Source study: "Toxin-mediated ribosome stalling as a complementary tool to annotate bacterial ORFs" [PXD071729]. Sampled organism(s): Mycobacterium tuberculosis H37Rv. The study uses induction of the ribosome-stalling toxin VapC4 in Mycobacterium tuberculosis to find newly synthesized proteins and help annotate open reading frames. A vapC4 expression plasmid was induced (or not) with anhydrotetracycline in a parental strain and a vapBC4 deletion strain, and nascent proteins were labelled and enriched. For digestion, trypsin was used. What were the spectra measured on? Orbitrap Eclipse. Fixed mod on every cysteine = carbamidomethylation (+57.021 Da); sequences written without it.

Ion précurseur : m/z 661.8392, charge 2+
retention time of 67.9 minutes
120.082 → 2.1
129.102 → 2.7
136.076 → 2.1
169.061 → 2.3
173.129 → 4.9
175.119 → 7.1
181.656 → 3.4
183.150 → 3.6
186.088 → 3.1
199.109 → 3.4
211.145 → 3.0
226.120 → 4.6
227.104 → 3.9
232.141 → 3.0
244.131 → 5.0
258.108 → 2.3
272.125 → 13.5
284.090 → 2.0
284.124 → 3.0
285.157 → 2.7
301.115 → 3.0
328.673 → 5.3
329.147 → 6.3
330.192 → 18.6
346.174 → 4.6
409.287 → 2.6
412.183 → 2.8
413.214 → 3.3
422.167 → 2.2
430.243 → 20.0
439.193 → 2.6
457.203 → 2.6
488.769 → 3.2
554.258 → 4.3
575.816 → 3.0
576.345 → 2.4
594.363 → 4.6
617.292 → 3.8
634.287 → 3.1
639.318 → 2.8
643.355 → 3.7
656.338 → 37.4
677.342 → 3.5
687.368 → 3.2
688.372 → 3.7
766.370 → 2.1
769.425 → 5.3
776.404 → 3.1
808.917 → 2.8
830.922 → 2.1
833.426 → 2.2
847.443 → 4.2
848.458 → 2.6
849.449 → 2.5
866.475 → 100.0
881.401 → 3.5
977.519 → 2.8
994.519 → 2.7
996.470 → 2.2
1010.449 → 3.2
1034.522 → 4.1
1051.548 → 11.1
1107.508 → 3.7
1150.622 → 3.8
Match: DGVGQPLPEPASR - 0.99
Modifications: none
Theoretical neutral mass: 1321.6626 Da
Mass error: +0.9 ppm
Matched intensity: 69%
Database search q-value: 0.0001
Source protein: CTP synthase (pyrG, P9WHK7)
Position in protein: 573-585
Measured neutral mass: 1321.664 Da
Residues whose order the peaks leave open: D1-G2, P8-E9, P10-S12
Fragment matches: y(8) = 866.475, y(6) = 656.338, y(4) = 430.243, b(3) = 272.125, y(10) = 1051.548, y(1) = 175.119, b(4) = 329.147, y(7) = 769.425, y(6)++ = 328.673, a(3) = 244.131, internal QP = 226.120, b(6) = 554.258, y(10)-NH3 = 1034.522, internal PE = 227.104, y(11) = 1150.622, internal PL-CO = 183.150, internal PE-CO = 199.109, y(4)-NH3 = 413.214, y(9)-H2O++ = 488.769, internal GQ = 186.088, y(11)++ = 575.816, internal PL = 211.145, y(9)-NH3 = 977.519, y(6)-NH3 = 639.318, internal VGQ = 285.157, b(5)-H2O = 439.193, b(5) = 457.203, y(8)-H2O = 848.458, y(8)-NH3 = 849.449